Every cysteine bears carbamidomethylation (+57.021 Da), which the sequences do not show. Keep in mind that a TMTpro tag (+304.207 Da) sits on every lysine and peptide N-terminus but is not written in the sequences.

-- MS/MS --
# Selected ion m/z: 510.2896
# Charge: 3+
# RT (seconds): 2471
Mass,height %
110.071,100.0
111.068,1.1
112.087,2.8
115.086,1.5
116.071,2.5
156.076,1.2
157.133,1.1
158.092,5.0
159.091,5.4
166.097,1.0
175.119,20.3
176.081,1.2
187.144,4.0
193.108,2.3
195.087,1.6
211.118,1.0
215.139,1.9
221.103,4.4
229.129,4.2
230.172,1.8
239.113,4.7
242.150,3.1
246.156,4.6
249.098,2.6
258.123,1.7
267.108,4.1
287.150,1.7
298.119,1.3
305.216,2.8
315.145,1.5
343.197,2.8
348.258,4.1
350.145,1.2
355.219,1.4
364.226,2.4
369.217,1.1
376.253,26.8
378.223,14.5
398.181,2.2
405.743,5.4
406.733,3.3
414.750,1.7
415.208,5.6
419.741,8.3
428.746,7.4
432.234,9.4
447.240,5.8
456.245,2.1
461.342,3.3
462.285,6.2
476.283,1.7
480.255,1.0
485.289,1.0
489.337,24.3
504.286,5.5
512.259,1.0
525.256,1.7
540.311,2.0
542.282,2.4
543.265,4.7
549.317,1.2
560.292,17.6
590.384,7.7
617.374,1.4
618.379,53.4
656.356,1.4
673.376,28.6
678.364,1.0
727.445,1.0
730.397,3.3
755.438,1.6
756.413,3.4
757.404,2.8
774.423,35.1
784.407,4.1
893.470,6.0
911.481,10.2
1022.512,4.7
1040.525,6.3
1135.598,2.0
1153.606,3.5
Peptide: AIEHTLQWAR
Conf.: 0.65
Also possible: AIEHTIQWAR (confidence 0.30)
Observed mass: 1527.847 Da
Fragment assignments for the first candidate:
| m/z | ion |
|---|---|
| 110.07 | immonium H |
| 618.38 | b3 |
| 774.42 | y6 |
| 673.38 | y5 |
| 376.25 | b1 |
| 489.34 | b2 |
| 175.12 | y1 |
| 560.29 | y4 |
| 378.22 | b4++ |
| 911.48 | y7 |
| 432.23 | y3 |
| 419.74 | b5-H2O++ |
| 590.38 | a3 |
| 428.75 | b5++ |
| 1040.53 | y8 |
| 893.47 | y7-H2O |
| 447.24 | y7-H2O++ |
| 415.21 | y3-NH3 |
| 504.29 | precursor-H2O+++ |
| 159.09 | immonium W |
| 158.09 | y1-NH3 |
| 543.27 | y4-NH3 |
| 1022.51 | y8-H2O |
| 239.11 | int. HT |
| 246.16 | y2 |
| 221.10 | int. HT-H2O |
| 229.13 | y2-NH3 |
| 267.11 | int. EH |
| 348.26 | a1 |
| 187.14 | int. TL-CO |
| 1153.61 | y9 |
| 756.41 | y6-H2O |
| 461.34 | a2 |
| 242.15 | int. LQ |
| 305.22 | tag ion |
| 112.09 | immonium R-NH3 |
| 343.20 | int. TLQ |
| 757.40 | y6-NH3 |
| 249.10 | int. EH-H2O |
| 542.28 | y4-H2O |
| 456.25 | y7++ |
| 540.31 | b7-H2O++ |
| 1135.60 | y9-H2O |
| 215.14 | int. TL |
| 258.12 | int. WA |
| 287.15 | int. QW-CO |
| 476.28 | b6-H2O++ |
| 755.44 | b4 |
| 315.15 | int. QW |
| 656.36 | y5-NH3 |
| 549.32 | b7++ |
| 369.22 | b4-H2O++ |
| 485.29 | b6++ |
| 512.26 | y8-NH3++ |
| 211.12 | int. HT-CO |
| 727.45 | a4 |
| 480.26 | int. HTLQ |

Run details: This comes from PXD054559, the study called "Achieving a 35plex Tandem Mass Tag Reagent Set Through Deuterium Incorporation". The sample analysed here came from Homo sapiens. Recorded for this sample: material: cells. The digesting enzyme was trypsin. The fragmentation method was HCD.